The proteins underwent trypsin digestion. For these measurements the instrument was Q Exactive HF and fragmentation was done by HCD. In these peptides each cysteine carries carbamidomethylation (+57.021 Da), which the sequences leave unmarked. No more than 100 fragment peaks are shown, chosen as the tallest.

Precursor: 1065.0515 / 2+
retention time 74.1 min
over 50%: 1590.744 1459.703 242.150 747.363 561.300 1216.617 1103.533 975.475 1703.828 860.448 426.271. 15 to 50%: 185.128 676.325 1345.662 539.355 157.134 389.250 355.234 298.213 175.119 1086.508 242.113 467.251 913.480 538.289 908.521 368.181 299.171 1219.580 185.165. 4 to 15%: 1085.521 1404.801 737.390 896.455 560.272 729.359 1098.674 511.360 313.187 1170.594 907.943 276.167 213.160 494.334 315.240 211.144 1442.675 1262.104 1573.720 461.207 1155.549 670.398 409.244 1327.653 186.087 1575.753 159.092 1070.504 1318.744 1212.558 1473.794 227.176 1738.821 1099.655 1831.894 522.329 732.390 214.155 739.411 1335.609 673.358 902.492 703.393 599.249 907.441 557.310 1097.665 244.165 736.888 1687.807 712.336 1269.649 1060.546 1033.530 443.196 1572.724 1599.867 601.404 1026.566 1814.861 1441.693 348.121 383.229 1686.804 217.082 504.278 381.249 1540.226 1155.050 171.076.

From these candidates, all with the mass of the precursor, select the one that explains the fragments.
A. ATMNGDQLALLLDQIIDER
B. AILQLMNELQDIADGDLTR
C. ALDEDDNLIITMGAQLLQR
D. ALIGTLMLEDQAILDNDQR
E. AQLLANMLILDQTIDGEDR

B.

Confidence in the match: 0.99
Ions assigned: {"a2": 157.134, "y1": 175.119, "b2": 185.128, "internal-LQ-CO": 214.155, "internal-IL": 227.176, "internal-LQ": 242.150, "y2": 276.167, "b3": 298.213, "internal-ILQ": 355.234, "y3": 389.250, "b4-NH3": 409.244, "b4": 426.271, "y4": 504.278, "a5": 511.360, "b5-NH3": 522.329, "b5": 539.355, "y5": 561.300, "b6": 670.398, "y6": 676.325, "y7-H2O": 729.359, "y7": 747.363, "y8": 860.448, "b8-NH3": 896.455, "y16-H2O++": 907.441, "y16-H2O++ isotope": 907.943, "b8": 913.480, "y9": 975.475, "b9": 1026.566, "y10-H2O": 1085.521, "y10-NH3": 1086.508, "y10": 1103.533, "y11": 1216.617, "b11": 1269.649, "y12-H2O": 1327.653, "y12": 1345.662, "y13-H2O": 1441.693, "y13-NH3": 1442.675, "y13": 1459.703, "y14-H2O": 1572.724, "y14-NH3": 1573.720, "y14": 1590.744, "y15-NH3": 1686.804, "y15-NH3 isotope": 1687.807, "y15": 1703.828, "y16-NH3": 1814.861, "y16": 1831.894}